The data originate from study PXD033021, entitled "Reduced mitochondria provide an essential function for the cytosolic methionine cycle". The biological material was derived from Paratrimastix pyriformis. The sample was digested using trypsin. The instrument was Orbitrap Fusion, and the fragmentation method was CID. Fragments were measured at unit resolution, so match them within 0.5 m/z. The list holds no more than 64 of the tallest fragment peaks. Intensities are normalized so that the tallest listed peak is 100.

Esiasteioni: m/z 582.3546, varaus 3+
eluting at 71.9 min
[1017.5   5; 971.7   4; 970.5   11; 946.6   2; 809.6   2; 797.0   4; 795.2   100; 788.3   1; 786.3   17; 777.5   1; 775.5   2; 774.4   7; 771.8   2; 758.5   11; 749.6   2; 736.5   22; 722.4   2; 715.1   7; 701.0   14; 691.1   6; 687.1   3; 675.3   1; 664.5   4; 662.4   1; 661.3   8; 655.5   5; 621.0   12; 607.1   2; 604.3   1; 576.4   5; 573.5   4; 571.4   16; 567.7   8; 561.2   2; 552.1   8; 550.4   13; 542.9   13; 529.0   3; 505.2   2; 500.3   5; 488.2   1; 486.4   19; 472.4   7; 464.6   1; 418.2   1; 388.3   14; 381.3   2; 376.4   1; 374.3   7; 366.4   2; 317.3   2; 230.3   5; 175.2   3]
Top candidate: [TMT6plex]-STK[TMT6plex]PVIGVC[Carbamidomethyl]AVR [99%]
Modifications: a TMT 6/10/11-plex tag on the N-terminus, a TMT 6/10/11-plex tag on K3 and carbamidomethylation on C9; Elemental formula: C71[13C]8H139N19[15N]2O20S; Calculated mass: 1744.0435 Da; Mass error: -0.9 ppm; Explained intensity: 37%; Bond coverage: 10 of 11; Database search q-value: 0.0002; Protein's organism: Paratrimastix pyriformis; Observed mass: 1744.042 Da; Order not fixed by the main ion series: P4-V5
Labelled peaks:
[1017.5   5 ?; 971.7   4 ?; 970.5   11 y9; 946.6   2 ?; 809.6   2 ?; 797.0   4 ?; 795.2   100 ?; 788.3   1 ?; 786.3   17 b11++; 777.5   1 ?; 775.5   2 ?; 774.4   7 y7; 771.8   2 ?; 758.5   11 b3-NH3; 749.6   2 ?; 736.5   22 b10++; 722.4   2 ?; 715.1   7 y11++; 701.0   14 b9++; 691.1   6 ?; 687.1   3 ?; 675.3   1 ?; 664.5   4 y10++; 662.4   1 y6 isotope; 661.3   8 y6; 655.5   5 ?; 621.0   12 b8++; 607.1   2 ?; 604.3   1 ?; 576.4   5 ?; 573.5   4 ?; 571.4   16 b7++; 567.7   8 ?; 561.2   2 ?; 552.1   8 ?; 550.4   13 ?; 542.9   13 b6++; 529.0   3 ?; 505.2   2 y4; 500.3   5 ?; 488.2   1 ?; 486.4   19 ?; 472.4   7 ?; 464.6   1 ?; 418.2   1 ?; 388.3   14 ?; 381.3   2 ?; 376.4   1 ?; 374.3   7 ?; 366.4   2 ?; 317.3   2 ?; 230.3   5 ?; 175.2   3 y1]